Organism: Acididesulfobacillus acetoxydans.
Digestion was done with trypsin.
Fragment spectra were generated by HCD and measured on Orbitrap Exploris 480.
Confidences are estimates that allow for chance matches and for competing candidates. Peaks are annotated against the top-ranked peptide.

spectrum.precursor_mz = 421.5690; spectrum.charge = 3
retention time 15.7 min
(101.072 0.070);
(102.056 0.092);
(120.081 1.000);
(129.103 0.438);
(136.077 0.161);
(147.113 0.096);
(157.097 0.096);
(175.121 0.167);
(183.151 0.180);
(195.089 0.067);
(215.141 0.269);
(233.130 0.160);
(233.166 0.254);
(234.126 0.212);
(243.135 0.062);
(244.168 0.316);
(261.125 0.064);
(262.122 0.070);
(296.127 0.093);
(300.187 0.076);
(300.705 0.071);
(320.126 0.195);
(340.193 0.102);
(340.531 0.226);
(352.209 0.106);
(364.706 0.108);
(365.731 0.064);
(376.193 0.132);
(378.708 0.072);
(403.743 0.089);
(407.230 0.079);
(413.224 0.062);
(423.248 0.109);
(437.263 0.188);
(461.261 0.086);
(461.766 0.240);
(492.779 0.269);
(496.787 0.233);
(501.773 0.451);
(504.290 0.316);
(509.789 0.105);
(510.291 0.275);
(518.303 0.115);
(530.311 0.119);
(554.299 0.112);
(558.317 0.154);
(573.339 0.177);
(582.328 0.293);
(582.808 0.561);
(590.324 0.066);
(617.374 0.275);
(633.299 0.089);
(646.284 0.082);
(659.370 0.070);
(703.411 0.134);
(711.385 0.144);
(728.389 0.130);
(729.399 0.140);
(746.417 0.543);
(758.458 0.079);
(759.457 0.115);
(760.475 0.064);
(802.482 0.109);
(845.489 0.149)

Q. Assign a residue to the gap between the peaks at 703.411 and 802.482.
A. The distance between the peaks is 99.071, which fits the residue mass of valine (V), 99.068.

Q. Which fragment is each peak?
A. 147.113: y1; 590.324: y5; 703.411: y6; 352.209: y6^2; 802.482: y7; 437.263: y8^2; 262.122: b2; 129.103: y1-H2O; 492.779: y9-NH3^2; 234.126: a2; 101.072: imm(Q); 102.056: imm(E); 120.081: imm(F)

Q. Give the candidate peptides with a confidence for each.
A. NFQAVIGRETK
Probability correct: 99%
Probably co-isolated: VGDFVEIKNSR, charge 3, m/z 421.90; its peaks: 157.097: b2; 175.121: y1; 376.193: y3; 504.290: y4; 617.374: y5; 746.417: y6; 845.489: y7